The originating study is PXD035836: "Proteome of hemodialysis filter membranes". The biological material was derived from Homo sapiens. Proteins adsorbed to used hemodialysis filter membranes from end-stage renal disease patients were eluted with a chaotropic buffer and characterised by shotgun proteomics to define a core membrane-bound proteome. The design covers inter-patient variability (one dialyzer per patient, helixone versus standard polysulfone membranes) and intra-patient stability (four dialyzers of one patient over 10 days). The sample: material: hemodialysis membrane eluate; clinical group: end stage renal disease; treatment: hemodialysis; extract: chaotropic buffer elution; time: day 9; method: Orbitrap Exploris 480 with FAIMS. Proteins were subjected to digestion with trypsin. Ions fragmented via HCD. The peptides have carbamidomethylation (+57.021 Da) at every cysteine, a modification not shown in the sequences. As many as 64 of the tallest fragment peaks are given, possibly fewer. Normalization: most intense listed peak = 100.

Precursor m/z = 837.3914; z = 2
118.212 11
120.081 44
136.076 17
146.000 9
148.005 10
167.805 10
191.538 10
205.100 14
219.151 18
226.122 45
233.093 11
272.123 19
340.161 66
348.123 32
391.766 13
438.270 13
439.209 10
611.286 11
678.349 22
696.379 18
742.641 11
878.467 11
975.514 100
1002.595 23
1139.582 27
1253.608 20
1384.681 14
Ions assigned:
ion	m/z
Y immonium	136.076
b3-H2O+	272.123
int(TMD)	348.123
y6+	678.349
y8+	878.467
y9+	975.514
y11+	1253.608
Peptide matches:
* STTMDYPSLGLMTEK [0.90]
PTMs: none; Molecular formula: C71H116N16O26S2; Precursor error: -0.3 ppm; Protein: Integrin beta-3 (ITGB3, P05106); Residues: 310-324; Species: Homo sapiens; Observed mass: 1672.768 Da; Stretches of unproven order: S1-M4, D5-Y6, S8-L9, G10-K15